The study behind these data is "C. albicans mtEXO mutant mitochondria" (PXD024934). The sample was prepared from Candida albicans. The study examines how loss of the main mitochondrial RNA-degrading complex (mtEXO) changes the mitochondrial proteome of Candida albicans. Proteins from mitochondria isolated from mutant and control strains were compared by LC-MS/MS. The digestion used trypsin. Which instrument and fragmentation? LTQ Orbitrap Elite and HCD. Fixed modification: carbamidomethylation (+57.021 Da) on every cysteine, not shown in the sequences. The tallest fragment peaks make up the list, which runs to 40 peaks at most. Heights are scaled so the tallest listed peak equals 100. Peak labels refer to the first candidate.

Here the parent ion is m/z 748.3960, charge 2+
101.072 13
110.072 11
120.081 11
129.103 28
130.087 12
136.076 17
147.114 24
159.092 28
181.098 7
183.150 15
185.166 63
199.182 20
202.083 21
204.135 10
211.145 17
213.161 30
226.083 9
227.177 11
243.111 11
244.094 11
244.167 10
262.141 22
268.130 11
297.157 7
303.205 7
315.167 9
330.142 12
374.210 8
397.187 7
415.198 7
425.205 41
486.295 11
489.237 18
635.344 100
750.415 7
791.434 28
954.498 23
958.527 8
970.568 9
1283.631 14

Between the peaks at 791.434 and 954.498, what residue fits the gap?
The match is tyrosine (Y): gap 163.064, residue mass 163.063.

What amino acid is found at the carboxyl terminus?
K (lysine).

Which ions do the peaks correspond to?
147.114 y1 +K
262.141 y2 +D
425.205 y3 +Y
635.344 y5 +PI
791.434 y7 +GV
954.498 y8 +Y
1283.631 y11 +SNQ
213.161 b2 +VL
129.103 y1-H2O
130.087 y1-NH3
185.166 a2
183.150 int PI-CO
202.083 int SN
211.145 int PI
243.111 int NQ
297.157 int LSN-H2O
315.167 int LSN
330.142 int SNQ
374.210 int PIY
489.237 int PIYD
101.072 immonium Q
136.076 immonium Y

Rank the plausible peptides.
VLSNQYGVPIYDK
Certainty: almost certain

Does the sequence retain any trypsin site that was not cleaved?
There are none.

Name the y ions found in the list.
y1, y2, y3, y5, y7, y8 and y11.

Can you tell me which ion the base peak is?
Ion: y5. m/z: 635.344. Corresponds to the last 5 residues (PIYDK), charge 1+.